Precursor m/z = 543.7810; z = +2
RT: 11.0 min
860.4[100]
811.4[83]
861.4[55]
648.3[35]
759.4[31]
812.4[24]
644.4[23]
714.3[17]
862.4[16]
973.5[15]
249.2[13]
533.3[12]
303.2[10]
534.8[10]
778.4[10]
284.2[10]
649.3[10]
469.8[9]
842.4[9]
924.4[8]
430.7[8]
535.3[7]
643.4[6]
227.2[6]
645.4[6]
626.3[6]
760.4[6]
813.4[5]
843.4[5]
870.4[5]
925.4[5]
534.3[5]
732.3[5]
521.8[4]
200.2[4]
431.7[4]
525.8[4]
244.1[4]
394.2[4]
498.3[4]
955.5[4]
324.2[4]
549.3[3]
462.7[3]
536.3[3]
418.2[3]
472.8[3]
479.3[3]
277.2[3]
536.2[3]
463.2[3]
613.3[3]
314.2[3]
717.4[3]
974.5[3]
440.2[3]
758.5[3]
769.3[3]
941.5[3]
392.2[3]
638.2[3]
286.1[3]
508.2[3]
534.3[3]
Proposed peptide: LITDSSWHK [very high]
PTMs: none
Calculated mass: 1085.5506 Da
Error: -2.9 ppm
Backbone bonds with an ion: 5 of 8
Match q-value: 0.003
Protein: Vacuolar protein sorting-associated protein 16 (VPS16, Q03308)
Position in protein: 186-194
Annotated peaks: 227.2 b2 | 284.2 y2 | 430.7 y7^2 | 534.8 parent-H2O^2 | 626.3 y5-H2O | 644.4 y5 | 645.4 y5 M+1 | 759.4 y6 | 760.4 y6 M+1 | 842.4 y7-H2O | 860.4 y7 | 861.4 y7 M+1 | 955.5 y8-H2O | 973.5 y8 | 974.5 y8 M+1

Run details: This one is from Saccharomyces cerevisiae. Sample details: strain: BY4741; material: isolated vacuoles; genotype: vps35 deletion; time: stationary phase. The peptides result from digestion with trypsin. Fragment tolerance: 0.5 m/z.